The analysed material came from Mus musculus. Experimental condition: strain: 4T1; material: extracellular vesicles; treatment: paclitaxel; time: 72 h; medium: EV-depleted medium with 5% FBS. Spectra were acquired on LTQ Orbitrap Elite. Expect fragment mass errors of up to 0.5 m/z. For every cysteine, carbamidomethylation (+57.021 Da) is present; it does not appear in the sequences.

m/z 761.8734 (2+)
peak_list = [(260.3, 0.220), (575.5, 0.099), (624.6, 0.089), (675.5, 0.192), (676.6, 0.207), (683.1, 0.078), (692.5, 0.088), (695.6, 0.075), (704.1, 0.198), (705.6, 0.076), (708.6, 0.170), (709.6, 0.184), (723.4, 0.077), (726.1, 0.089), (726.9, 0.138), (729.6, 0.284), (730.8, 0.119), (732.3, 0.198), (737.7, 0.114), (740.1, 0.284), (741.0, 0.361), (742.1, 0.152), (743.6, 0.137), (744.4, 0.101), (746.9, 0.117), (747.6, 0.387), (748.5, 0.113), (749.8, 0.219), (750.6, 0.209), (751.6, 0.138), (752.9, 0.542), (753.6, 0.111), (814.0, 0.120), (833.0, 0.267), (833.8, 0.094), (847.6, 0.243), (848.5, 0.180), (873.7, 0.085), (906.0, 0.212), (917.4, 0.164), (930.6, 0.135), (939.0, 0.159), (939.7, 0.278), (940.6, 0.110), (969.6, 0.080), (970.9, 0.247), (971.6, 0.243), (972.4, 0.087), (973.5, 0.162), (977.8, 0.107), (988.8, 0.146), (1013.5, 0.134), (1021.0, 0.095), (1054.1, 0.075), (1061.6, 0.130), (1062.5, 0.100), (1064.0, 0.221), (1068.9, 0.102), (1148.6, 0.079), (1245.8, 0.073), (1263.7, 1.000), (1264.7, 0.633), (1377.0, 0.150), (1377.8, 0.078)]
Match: no peptide assigned
Precursor neutral mass: 1521.732 Da